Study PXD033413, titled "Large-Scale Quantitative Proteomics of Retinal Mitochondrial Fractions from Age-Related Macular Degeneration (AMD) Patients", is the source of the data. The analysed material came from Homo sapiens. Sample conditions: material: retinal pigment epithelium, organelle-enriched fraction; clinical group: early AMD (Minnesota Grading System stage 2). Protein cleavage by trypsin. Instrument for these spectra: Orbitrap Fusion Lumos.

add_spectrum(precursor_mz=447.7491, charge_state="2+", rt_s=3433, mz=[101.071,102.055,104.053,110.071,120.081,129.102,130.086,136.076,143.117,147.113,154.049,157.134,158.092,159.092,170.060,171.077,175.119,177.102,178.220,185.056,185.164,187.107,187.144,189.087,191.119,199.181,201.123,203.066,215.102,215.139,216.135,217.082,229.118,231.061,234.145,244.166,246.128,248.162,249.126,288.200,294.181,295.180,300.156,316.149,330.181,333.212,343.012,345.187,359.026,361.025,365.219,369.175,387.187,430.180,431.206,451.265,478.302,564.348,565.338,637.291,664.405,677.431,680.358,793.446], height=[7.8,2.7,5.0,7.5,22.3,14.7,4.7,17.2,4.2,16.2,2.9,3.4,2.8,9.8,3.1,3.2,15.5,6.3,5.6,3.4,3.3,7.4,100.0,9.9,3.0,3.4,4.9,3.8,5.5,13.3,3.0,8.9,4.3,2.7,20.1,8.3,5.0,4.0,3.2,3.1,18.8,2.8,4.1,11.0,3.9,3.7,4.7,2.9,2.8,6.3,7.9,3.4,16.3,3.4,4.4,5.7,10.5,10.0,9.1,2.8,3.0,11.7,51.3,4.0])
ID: TLSDIAFK (0.99)
Chemical formula: C41H67N9O13 | Calculated monoisotopic mass: 893.4858 Da | Cleavages seen: 6 of 7 | Protein match: Guanine nucleotide exchange factor DBS (MCF2L, O15068) | Protein positions: 175-182 | Protein's organism: Homo sapiens | Measured neutral mass: 893.484 Da | Residues the ladder does not order: S3-D4
Fragment matches: y1+ at 147.113; y2+ at 294.181; y3+ at 365.219; y4+ at 478.302; y6+ at 680.358; y7+ at 793.446; b2+ at 215.139; y1-H2O+ at 129.102; y1-NH3+ at 130.086; a2+ at 187.144; int SD-H2O at 185.056; int LS at 201.123; int SD at 203.066; int DI at 229.118; int DIA at 300.156; int LSD at 316.149; int SDIA at 387.187; immonium F at 120.081